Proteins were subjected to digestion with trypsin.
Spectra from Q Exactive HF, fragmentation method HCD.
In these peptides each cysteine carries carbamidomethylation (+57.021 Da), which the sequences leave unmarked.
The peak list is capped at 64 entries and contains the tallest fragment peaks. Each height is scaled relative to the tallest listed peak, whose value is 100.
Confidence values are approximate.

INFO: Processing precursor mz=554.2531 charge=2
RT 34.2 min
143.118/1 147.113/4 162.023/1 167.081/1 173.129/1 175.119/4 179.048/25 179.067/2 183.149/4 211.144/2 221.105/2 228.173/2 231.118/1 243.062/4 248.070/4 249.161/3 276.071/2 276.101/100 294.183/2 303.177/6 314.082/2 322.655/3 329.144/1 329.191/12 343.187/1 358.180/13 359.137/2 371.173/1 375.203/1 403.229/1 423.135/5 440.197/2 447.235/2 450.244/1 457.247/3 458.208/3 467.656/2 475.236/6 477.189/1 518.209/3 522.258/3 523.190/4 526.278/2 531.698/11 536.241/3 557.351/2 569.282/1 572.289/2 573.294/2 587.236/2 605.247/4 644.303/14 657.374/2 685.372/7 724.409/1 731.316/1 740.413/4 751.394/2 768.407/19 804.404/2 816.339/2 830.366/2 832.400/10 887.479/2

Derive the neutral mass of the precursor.
1106.492 Da, obtained as 2 × (m/z − 1.00728).

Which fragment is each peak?
179.048 is y1, 276.101 is y2, 423.135 is y3, 228.173 is b2, 475.236 is b4, 572.289 is b5, 685.372 is b6, 343.187 is b6 2+, 832.400 is b7, 359.137 is y3-CH4SO, 518.209 is y4-H2O, 816.339 is y7-CH4SO, 211.144 is b2-NH3, 458.208 is b4-NH3, 768.407 is b7-CH4SO, 447.235 is a4, 657.374 is a6, 522.258 is prec-CH4SO 2+, 248.070 is internal SC, 358.180 is internal PIM(+15.99), 371.173 is internal CPI

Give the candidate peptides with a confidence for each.
KVSCPIM(+15.99)PC [high, 99%]

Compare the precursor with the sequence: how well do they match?
The calculated m/z equals 554.2534; accordingly, the error equals -0.6 ppm.

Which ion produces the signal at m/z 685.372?
Ion b6 is the peak at m/z 685.372: the first 6 residues (KVSCPI), charge 1+.

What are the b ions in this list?
b2, b4, b5, b6 and b7.

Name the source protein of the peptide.
Thrombospondin-1 (Thbs1, P35441), residues 350 to 358.